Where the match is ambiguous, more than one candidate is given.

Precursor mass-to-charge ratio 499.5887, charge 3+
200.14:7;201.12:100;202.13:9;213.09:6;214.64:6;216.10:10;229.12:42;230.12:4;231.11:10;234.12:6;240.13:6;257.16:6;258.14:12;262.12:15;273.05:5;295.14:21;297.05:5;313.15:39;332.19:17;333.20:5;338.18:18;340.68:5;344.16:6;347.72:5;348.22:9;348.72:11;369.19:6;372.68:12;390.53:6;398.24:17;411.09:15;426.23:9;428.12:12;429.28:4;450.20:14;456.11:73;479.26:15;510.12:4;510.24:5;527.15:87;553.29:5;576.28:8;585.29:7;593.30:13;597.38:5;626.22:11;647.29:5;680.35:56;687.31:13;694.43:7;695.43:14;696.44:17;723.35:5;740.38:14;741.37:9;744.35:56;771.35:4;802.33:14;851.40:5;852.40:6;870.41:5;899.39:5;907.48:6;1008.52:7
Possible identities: {"DIVPTNIPHM(+15.99)TSR": 0.65}
Fragment annotation: 201.12 [a2] | 229.12 [b2] | 295.14 [internal PTN-H2O] | 313.15 [internal PTN] | 340.68 [y6-CH4SO++] | 372.68 [y6++] | 390.53 [y10+++] | 510.24 [y4] | 576.28 [y10-H2O++] | 585.29 [y10++] | 647.29 [y5] | 680.35 [y6-CH4SO] | 744.35 [y6] | 907.48 [y8-CH4SO]

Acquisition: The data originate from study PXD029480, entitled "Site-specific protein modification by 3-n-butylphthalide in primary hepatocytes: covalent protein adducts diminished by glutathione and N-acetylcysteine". The sample was prepared from Rattus norvegicus. Primary rat hepatocyte proteins digested and analysed by LC-MS/MS on a Q Exactive HF-X to identify 3-OH-NBP-modified Cys, Lys and Ser sites. Digestion of the proteins employed trypsin. The peptides were measured on Q Exactive HF-X.